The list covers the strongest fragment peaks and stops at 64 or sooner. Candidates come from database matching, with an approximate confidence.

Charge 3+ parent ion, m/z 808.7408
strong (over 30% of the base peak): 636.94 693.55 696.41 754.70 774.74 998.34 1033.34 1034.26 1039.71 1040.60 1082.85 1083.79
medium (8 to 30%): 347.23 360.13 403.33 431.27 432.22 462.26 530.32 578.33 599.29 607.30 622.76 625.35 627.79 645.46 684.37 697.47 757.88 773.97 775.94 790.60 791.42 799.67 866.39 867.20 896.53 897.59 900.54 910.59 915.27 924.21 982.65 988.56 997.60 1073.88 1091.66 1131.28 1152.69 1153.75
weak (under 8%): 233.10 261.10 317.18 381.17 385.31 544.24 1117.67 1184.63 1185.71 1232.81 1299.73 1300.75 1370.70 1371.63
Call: YPVAFDNINTHIETLAYN[Deamidated]SLK, probability 98%
Modifications: deamidation on N18
Theoretical neutral mass: 2423.2009 Da
Cleavages seen: 14 of 20
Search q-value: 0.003
From protein: Transcription regulatory protein SNF2 (SNF2, P22082)
Position in protein: 1594-1614
Protein's organism: Saccharomyces cerevisiae
Observed mass: 2423.201 Da
Marked peaks: a2 at 233.10, b2 at 261.10, y3 at 347.23, b3 at 360.13, a4 at 403.33, b4 at 431.27, y4 at 462.26, b5 at 578.33, y5-H2O at 607.30, y5 at 625.35, b11^2+ at 636.94, y11^2+ at 645.46, b12-H2O^2+ at 684.37, b12^2+ at 693.55, y6 at 696.41, y6 iso1 at 697.47, y20^3+ at 754.70, b13^2+ at 757.88, y7-H2O at 791.42, b14-H2O^2+ at 799.67, y15^2+ at 866.39, b16^2+ at 900.54, y8 at 910.59, y16^2+ at 924.21, y17-H2O^2+ at 988.56, y17^2+ at 997.60, y18^2+ at 1033.34, b18^2+ or y9 at 1039.71, y19^2+ at 1082.85, b10-H2O at 1117.67, y20^2+ at 1131.28, y10 at 1152.69, y10 iso1 at 1153.75

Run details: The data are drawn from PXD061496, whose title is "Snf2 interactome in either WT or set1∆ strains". Sample from Saccharomyces cerevisiae. Conditions of this sample: material: Snf2-GFP affinity purification; extract: GFP nanobody pull-down, in-gel trypsin digest. Digestion enzyme: trypsin. Mass spectrometer used: Orbitrap Fusion. Fragments were measured at unit resolution, so match them within 0.5 m/z.